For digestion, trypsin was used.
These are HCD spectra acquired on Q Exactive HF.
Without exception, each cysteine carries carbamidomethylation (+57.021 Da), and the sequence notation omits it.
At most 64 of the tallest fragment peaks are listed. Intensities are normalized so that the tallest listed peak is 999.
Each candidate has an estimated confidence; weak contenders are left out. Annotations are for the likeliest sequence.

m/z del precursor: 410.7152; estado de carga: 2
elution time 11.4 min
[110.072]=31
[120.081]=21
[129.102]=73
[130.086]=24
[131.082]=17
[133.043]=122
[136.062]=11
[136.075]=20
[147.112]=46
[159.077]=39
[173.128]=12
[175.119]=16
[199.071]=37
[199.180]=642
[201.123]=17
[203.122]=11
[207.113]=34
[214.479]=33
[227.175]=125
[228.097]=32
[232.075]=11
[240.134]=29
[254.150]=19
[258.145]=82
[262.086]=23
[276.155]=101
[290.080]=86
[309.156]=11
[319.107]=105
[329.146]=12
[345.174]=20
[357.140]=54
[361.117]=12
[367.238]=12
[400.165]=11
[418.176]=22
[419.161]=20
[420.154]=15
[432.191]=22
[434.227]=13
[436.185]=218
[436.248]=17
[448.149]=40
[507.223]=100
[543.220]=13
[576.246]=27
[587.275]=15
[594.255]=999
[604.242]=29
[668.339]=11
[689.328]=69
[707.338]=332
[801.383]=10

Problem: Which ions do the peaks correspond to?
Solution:
  594.255 y5
  199.180 a2
  707.338 y6
  436.185 y3
  227.175 b2
  133.043 C(cam) immonium
  319.107 internal SAC
  276.155 y2
  507.223 y4
  290.080 internal CE
  258.145 y2-H2O
  129.102 y1-H2O
  689.328 y6-H2O
  147.112 y1
  448.149 internal SACE
  159.077 internal SA
  576.246 y5-H2O
  130.086 y1-NH3
  262.086 internal CE-CO
  418.176 y3-H2O
  432.191 internal LSAC
  419.161 y3-NH3
  131.082 internal SA-CO
  201.123 internal LS
  361.117 internal ACE
  367.238 b4-H2O
  173.128 internal LS-CO
  232.075 internal AC

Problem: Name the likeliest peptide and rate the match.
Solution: ILSACEK - 99%

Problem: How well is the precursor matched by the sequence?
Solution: The calculated m/z comes out at 410.7153, for an error of -0.2 ppm.